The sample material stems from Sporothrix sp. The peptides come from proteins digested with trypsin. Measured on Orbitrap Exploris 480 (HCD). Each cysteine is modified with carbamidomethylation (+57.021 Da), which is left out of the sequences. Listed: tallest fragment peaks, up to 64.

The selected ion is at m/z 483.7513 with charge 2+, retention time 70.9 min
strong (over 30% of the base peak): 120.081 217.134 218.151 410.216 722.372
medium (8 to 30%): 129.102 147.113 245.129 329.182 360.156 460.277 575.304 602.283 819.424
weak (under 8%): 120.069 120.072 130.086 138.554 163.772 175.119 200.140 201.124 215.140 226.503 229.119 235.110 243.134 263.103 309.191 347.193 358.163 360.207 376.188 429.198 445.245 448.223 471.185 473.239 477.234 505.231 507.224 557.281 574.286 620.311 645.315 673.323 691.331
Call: FPFDIEAK, 99%
PTMs: none | Precursor mass error: +2.3 ppm | Bonds covered: 7 of 7 | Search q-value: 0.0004
What each peak is:
- imm. F, 120.08
- y1-H2O, 129.10
- y1-NH3, 130.09
- y1, 147.11
- y2-H2O, 200.14
- y2-NH3, 201.12
- internal IE-CO, 215.14
- a2, 217.13
- y2, 218.15
- internal DI, 229.12
- internal FD-CO, 235.11
- internal IE, 243.13
- b2, 245.13
- internal FD, 263.10
- y3-H2O, 329.18
- y3, 347.19
- internal DIE, 358.16
- internal PFD, 360.16
- internal FDI, 376.19
- y7++, 410.22
- internal DIEA, 429.20
- y4, 460.28
- internal PFDI, 473.24
- internal FDIE, 505.23
- b4, 507.22
- y5, 575.30
- internal PFDIE, 602.28
- b5, 620.31
- internal PFDIEA, 673.32
- y6, 722.37
- y7, 819.42